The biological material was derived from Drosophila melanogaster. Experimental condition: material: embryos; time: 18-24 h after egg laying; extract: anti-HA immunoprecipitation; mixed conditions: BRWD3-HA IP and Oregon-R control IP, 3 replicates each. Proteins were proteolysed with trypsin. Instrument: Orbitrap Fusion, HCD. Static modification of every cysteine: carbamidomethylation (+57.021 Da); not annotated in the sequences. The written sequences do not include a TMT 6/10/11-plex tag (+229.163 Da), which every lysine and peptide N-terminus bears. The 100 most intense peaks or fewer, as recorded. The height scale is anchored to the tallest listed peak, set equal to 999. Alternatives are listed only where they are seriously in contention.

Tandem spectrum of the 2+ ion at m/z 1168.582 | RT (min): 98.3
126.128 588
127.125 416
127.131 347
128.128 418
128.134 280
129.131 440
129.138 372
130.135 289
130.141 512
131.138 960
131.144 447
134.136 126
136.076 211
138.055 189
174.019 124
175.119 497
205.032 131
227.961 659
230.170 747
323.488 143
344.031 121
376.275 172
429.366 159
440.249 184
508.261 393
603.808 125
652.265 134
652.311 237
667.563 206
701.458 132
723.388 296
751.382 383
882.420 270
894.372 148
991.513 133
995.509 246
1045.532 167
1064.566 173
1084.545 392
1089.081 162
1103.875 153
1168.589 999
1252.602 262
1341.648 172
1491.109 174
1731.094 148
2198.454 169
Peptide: YDSGVMLAADTLVSYGSMAR, 0.90
Chemical formula: C98[13C]4H163N24[15N]O33S2; Matched intensity: 65%; Bond coverage: 7 of 19; Source protein: Proteasome subunit beta type-4 (Prosbeta7, Q9VNA5); Location: 65-84; Taxon: Drosophila melanogaster; Observed mass: 2335.149 Da; Order taken from the database: Y1-D2, S3-G4, A8-D10, T11-A19
Matched peaks:
126.128  reporter ion
127.125  reporter ion
127.131  reporter ion
128.128  reporter ion
128.134  reporter ion
129.131  reporter ion
129.138  reporter ion
130.135  reporter ion
130.141  reporter ion
131.138  reporter ion
131.144  reporter ion
136.076  Y immonium
175.119  y1
230.170  cleaved tag
508.261  b2
652.311  b4
723.388  a5
751.382  b5
882.420  b6
995.509  b7
1084.545  y10
1252.602  b10
1341.648  y13